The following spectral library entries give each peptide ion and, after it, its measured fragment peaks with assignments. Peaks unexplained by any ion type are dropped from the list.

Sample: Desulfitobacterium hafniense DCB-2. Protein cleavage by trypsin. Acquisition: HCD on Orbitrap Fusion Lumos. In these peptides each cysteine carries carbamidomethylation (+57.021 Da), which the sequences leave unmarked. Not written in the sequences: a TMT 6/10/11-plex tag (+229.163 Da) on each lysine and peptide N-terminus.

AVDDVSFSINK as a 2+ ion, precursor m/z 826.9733
230.172(100) intact tag
273.214(21) a1
301.210(40) b1
330.132(6) internal VDD
372.284(9) a2
376.279(21) y1
400.279(16) b2
473.296(5) y2-NH3
490.323(28) y2
515.307(36) b3
603.408(11) y3
630.335(98) b4
690.440(17) y4
701.409(5) a5
729.404(21) b5
788.441(6) a6
798.426(11) b6-H2O
816.437(25) b6
837.510(10) y5
924.543(19) y6
935.511(10) a7
945.496(8) b7-H2O
963.506(12) b7
1022.544(5) a8
1023.612(14) y7
1032.528(13) b8-H2O
1050.539(19) b8
1138.640(9) y8
1145.612(5) b9-H2O
1253.666(7) y9
1352.735(4) y10
Probability: 0.99

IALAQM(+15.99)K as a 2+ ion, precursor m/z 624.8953
230.171(79) intact tag
315.261(31) a1
343.257(32) b1
376.278(15) y1
386.299(6) a2
414.294(42) b2
459.316(19) y2-CH4SO
499.384(7) a3
527.380(33) b3
587.376(16) y3-CH4SO
592.896(100) precursor-CH4SO 2+
598.417(27) b4
658.413(24) y4-CH4SO
698.481(10) a5
726.477(17) b5
771.498(15) y5-CH4SO
809.514(5) b6-CH4SO
842.536(34) y6-CH4SO
906.534(3) y6
Probability: 0.99

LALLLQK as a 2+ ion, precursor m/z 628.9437
157.134(3) internal AL-CO
185.129(5) internal AL
227.177(3) internal LL
230.171(100) intact tag
298.214(6) internal ALL
315.261(26) a1
343.257(44) b1
376.278(29) y1
386.299(10) a2
414.294(66) b2
487.311(7) y2-NH3
499.384(11) a3
504.338(36) y2
527.379(66) b3
612.469(6) a4
617.423(38) y3
620.430(3) precursor-NH3 2+
640.464(54) b4
725.554(3) a5
730.507(32) y4
753.548(26) b5
843.592(21) y5
853.613(3) a6
881.608(13) b6
914.630(37) y6
Probability: 0.99

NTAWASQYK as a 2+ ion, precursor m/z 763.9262
136.076(4) Y immonium
159.093(13) W immonium
216.099(7) internal SQ
230.171(100) intact tag
258.125(7) internal AW
316.220(16) a1
344.215(46) b1
376.278(30) y1
417.268(31) a2
427.253(6) b2-H2O
445.263(48) b2
488.306(21) a3
498.291(7) b3-H2O
516.301(57) b3
539.342(25) y2
650.374(6) y3-NH3
667.402(8) y3
674.386(21) a4
702.380(30) b4
754.433(20) y4
773.417(22) b5
825.471(20) y5
832.454(5) a6
842.440(5) b6-H2O
860.450(13) b6
988.508(6) b7
1011.549(12) y6
1082.585(4) y7
Probability: 0.99